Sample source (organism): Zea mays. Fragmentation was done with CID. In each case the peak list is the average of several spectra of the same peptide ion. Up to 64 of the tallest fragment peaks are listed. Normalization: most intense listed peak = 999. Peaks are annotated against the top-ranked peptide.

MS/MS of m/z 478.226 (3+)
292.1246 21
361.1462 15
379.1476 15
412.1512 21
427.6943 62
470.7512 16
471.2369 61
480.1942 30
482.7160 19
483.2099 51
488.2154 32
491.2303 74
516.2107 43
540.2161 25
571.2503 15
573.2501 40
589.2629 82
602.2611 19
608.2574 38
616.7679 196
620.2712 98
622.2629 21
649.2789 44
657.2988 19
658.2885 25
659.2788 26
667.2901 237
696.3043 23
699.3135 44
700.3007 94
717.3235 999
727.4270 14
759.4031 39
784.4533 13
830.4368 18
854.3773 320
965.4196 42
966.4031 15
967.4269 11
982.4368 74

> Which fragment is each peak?
717.3235 is y6 | 854.3773 is y7 | 667.2901 is y11^2+ | 616.7679 is y10^2+ | 620.2712 is y5 | 700.3007 is y6-NH3 | 491.2303 is y4 | 982.4368 is y8 | 427.6943 is y7^2+ | 483.2099 is y8-NH3^2+ | 516.2107 is int(SYQH) | 573.2501 is y9^2+ | 608.2574 is y10-NH3^2+ | 480.1942 is int(TSYQ) | 658.2885 is y11-H2O^2+ | 292.1246 is int(YQ) | 602.2611 is y5-H2O | 482.7160 is y8-H2O^2+

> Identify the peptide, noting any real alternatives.
#1 VTSYQHPEGQMR (99%)

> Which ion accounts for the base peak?
That's y6 at m/z 717.3235, in other words the last 6 residues (PEGQMR), charge 1+.